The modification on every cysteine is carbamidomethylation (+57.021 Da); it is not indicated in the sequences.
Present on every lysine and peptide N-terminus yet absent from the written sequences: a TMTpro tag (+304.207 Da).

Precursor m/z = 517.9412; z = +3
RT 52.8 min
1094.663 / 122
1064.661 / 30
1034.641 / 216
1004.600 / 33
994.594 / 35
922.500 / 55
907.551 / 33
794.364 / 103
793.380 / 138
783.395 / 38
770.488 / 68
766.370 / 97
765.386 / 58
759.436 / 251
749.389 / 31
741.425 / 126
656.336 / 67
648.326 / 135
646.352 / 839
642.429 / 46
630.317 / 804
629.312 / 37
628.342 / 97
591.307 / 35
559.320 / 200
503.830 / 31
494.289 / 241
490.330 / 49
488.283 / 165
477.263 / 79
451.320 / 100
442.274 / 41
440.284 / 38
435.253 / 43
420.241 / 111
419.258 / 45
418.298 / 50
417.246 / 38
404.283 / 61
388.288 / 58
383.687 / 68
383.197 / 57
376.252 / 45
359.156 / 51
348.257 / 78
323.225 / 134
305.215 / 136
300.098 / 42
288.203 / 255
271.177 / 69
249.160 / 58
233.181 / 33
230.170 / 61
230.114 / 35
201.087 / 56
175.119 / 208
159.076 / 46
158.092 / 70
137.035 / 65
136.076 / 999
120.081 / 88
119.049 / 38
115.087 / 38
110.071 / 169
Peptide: no peptide assigned
Observed mass: 1550.802 Da

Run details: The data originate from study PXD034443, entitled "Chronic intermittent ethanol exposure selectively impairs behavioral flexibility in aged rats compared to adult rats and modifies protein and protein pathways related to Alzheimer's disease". The sample originates from Rattus norvegicus. Experimental condition: material: hippocampus; time: aged (70 weeks old at start); tmt mix: ethanol gavage and water gavage rats; fraction: 16. The protein sample was treated with trypsin for digestion. For these measurements the instrument was Q Exactive HF.